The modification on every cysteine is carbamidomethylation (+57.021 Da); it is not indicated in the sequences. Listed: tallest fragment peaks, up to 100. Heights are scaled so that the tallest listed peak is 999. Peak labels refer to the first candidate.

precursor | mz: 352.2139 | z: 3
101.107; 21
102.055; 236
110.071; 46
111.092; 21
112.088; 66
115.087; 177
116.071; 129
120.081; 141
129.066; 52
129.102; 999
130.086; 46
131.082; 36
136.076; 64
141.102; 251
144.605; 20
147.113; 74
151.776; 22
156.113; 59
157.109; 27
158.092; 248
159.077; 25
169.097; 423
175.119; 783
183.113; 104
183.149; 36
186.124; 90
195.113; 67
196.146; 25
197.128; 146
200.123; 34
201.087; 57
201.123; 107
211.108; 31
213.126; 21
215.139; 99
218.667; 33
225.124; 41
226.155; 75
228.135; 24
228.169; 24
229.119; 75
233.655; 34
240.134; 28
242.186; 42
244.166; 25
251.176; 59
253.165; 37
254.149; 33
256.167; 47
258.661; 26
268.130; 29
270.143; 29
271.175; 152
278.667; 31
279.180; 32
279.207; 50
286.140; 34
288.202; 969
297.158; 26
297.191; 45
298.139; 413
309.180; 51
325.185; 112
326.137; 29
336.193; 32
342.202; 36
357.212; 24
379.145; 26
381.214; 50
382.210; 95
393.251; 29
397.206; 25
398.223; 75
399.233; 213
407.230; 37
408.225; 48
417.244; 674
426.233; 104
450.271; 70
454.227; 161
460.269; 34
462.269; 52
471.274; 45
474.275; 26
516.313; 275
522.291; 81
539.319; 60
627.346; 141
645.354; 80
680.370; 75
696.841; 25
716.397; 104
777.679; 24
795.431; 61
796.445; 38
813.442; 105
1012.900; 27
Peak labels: 175.119 [y_1], 288.202 [y_2], 144.605 [y_2++], 417.244 [y_3], 516.313 [y_4], 258.661 [y_4++], 645.354 [y_5], 716.397 [y_6], 813.442 [y_7], 407.230 [y_7++], 471.274 [y_8++], 242.186 [b_2], 539.319 [b_5], 157.109 [y_1-H2O], 158.092 [y_1-NH3], 271.175 [y_2-NH3], 399.233 [y_3-H2O], 200.123 [y_3-H2O++], 627.346 [y_5-H2O], 795.431 [y_7-H2O], 398.223 [y_7-H2O++], 462.269 [y_8-H2O++], 393.251 [b_4-NH3], 197.128 [b_4-NH3++], 522.291 [b_5-NH3], 141.102 [int PA-CO], 169.097 [int PA], 201.087 [int AE], 201.123 [int EV-CO], 211.108 [int EV-H2O], 226.155 [int KP], 229.119 [int EV], 297.191 [int KPA], 298.139 [int PAE], 342.202 [int VEL], 397.206 [int PAEV], 426.233 [int KPAE], 101.107 [immonium K], 102.055 [immonium E], 112.088 [immonium R-NH3]
Interpretation: LKPAEVELR
ID confidence: secure
Other contenders: none
Formula: C47H83N13O14 | Monoisotopic mass: 1053.6182 Da | Backbone bonds with an ion: 8 of 8 | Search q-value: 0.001 | Source protein: Erv25 protein (DASC09_051380, A0AAV5QUK0) | Location: 139-147 | Observed mass: 1053.620 Da | Order not fixed by the main ion series: none

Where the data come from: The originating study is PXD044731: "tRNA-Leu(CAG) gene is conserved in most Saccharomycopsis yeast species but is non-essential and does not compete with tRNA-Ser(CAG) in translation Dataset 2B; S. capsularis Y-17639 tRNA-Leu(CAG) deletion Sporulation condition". The sample was obtained from Saccharomycopsis capsularis. Sample details: strain: NRRL Y-17639; genotype: tRNA-Leu(CAG) deletion; material: cells; treatment: sporulation condition; medium: YM agar; time: 24 days at 25 °C. Proteolytic enzyme: trypsin. Measured on Q Exactive (HCD).